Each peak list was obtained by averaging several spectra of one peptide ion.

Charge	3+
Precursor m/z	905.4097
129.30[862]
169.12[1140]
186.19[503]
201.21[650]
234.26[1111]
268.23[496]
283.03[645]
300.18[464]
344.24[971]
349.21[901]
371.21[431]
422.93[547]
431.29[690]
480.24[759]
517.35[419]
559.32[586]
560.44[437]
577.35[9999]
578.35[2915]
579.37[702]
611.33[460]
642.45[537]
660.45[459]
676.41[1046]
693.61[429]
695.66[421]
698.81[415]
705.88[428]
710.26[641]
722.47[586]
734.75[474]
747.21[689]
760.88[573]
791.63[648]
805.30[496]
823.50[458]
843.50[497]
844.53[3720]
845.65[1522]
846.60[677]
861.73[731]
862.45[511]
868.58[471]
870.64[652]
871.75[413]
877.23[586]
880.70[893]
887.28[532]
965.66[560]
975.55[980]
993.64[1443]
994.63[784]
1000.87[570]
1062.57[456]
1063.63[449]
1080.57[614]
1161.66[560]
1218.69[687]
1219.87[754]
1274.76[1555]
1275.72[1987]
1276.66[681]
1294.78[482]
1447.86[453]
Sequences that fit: {"SALGDQHNGISSGSGQGGEMPAVPMDSK": "very strong, 99%"}
Elemental formula: C109H176N34O43S2 | Calculated monoisotopic mass: 2713.2072 Da | Explained intensity: 56% | Residues whose order the peaks leave open: S1-N8, G9-I10, S12-Q16, G18-E19, P21-A22, S27-K28
Labelled peaks:
y1-H2O: 129.30
y2: 234.26
y3: 349.21
y8^2+: 422.93
y4: 480.24
y5-H2O: 559.32
y5: 577.35
y5 isotope: 578.35
y6: 676.41
b8: 823.50
y8: 844.53
y8 isotope: 845.65
b9-H2O: 862.45
y9: 975.55
b10: 993.64
b10 isotope: 994.63
b11-H2O: 1062.57
b11: 1080.57
y11: 1161.66
y12: 1218.69
b27-H2O^2+: 1275.72

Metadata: The sample derives from Zea mays. The peptide ions were fragmented by HCD. Fragments were measured at unit resolution, so match them within 0.5 m/z.